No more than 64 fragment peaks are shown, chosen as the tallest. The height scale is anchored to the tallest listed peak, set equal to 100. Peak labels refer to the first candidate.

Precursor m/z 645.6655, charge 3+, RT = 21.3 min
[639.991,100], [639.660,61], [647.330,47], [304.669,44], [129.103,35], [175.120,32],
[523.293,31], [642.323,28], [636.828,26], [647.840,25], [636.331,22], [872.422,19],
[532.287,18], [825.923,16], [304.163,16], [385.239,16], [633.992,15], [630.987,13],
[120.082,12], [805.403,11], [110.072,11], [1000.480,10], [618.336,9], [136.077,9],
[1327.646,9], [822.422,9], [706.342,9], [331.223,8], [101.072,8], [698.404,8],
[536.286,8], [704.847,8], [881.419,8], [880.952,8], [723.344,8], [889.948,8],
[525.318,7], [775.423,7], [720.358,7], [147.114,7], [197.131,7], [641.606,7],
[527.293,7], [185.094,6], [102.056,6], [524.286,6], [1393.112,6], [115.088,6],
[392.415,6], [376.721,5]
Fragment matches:
101.072	a1
102.056	imm. E
136.077	imm. Y
175.120	y1
304.669	y4++
331.223	y2
527.293	b4
532.287	y8++
639.660	precursor-H2O+++
639.991	precursor-NH3+++
642.323	b5
647.330	y10++
704.847	y11++
723.344	y5
805.403	y6-NH3
822.422	y6
825.923	y13++
872.422	b7
1000.480	b8
1327.646	b11
Proposed peptide: QRLEDTEQLVDNYRR
Match confidence: 99%
Lower-ranked matches: none
Modifications: none | Formula: C80H131N27O29 | Calculated mass: 1933.9606 Da | Bonds covered: 10 of 14 | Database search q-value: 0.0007 | Observed mass: 1933.975 Da | Order not shown by the fragments: Q1-R2, L3-E4, T6-E7, N12-Y13

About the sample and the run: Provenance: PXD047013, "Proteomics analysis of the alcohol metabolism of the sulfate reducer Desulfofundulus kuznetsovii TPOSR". The biological material was derived from Desulfofundulus sp. TPOSR. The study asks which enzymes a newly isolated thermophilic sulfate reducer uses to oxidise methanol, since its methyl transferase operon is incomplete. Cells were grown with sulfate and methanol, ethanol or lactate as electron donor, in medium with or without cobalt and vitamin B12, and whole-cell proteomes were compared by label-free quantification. Conditions of this sample: strain: TPOSR (DSM 110707); genome: GCF_011393055.1; material: cells; treatment: methanol (20 mM) as electron donor; time: mid-exponential phase. Proteins were digested with trypsin. The mass spectrometer used was Orbitrap Exploris 480, with HCD as the fragmentation method.